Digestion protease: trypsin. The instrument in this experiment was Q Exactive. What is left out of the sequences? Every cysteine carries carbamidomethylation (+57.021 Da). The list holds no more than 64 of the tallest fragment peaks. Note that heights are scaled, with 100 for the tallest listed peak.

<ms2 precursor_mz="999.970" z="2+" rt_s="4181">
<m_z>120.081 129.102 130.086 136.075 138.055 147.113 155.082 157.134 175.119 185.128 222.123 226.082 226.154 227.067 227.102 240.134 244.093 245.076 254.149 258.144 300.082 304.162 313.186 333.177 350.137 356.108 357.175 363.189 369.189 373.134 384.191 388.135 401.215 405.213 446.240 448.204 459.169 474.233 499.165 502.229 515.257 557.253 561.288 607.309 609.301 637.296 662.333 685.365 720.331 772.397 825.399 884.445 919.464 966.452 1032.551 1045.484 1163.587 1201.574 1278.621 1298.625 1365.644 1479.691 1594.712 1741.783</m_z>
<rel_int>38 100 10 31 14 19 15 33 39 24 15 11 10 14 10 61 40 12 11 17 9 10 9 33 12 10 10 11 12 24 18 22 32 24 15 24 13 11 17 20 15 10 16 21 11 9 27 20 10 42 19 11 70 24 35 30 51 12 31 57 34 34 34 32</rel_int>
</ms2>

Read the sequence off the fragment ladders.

A neutral mass of 1997.925 Da follows from the precursor at m/z 999.970 with charge 2+.

y ladder, starting at 19.018 for water plus a proton, read from the C-terminus:
y1 175.119: +156.101 = R
y2 304.162: +129.043 = E
y3 401.215: +97.053 = P
y4 515.257: +114.042 = N
y6 685.365: +170.108 = a gap (could be A + V, or G + L/I, in either order)
y7 772.397: +87.032 = S
y8 919.464: +147.067 = F
y9 1032.551: +113.087 = L/I
y10 1163.587: +131.036 = M
y11 1278.621: +115.034 = D
y12 1365.644: +87.023 = S
y13 1479.691: +114.047 = N
y14 1594.712: +115.021 = D
y15 1741.783: +147.071 = F
Subtracting the last y ion from MH+: 257.15 = a gap (could be E + K, or R + T, in either order)

Here is the b series, read from the N-terminus and starting from a proton (1.007):
b2 258.144: +257.137 = a gap (could be E + K, or R + T, in either order)
b3 405.213: +147.069 = F

That gives [257.137 Da]FDNSDMLFS[170.108 Da]NPER; these steps do not settle the rest. I and L are not distinguished.

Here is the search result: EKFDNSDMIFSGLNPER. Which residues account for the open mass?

257.137: EK, 257.138 by calculation
170.108: GL, 170.106 by calculation
Calculated mass 1997.915 Da; observed 1997.925 Da.

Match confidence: high
Identified fragments:
ion	m/z
y1	175.119
y2	304.162
y3	401.215
y4	515.257
y6	685.365
y7	772.397
y8	919.464
y9	1032.551
y10	1163.587
y11	1278.621
y12	1365.644
y13	1479.691
y14	1594.712
y15	1741.783
b2	258.144
b3	405.213
y3-NH3	384.191
b2-H2O	240.134
b4-H2O	502.229
internal PE	227.102
F immonium	120.081